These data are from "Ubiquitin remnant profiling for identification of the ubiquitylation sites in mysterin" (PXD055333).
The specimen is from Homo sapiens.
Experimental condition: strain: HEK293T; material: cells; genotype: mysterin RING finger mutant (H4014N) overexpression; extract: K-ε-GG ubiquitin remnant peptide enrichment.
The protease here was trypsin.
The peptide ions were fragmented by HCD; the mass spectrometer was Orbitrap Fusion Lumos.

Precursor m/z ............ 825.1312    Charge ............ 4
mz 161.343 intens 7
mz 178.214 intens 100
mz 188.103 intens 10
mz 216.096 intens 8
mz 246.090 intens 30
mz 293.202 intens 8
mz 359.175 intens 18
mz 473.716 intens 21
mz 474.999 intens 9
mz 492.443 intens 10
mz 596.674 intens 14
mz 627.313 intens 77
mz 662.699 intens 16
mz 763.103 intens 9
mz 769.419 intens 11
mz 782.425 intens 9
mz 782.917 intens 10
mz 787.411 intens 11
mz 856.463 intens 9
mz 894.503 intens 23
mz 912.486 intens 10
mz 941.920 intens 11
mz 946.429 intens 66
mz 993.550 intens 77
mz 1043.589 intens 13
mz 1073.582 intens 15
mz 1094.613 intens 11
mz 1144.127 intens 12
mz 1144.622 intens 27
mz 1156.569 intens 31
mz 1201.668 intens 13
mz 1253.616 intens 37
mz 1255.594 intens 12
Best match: MNLFSLC[+57.0215]QK[+114.0429]IEQC[+57.0215]DYPPLPGEHYSEK 60%
Observed mass: 3296.496 Da
Peak labels:
246.09 b2
359.18 b3
473.72 y8²⁺
627.31 y11²⁺
946.43 y8
1156.57 y10
1253.62 y11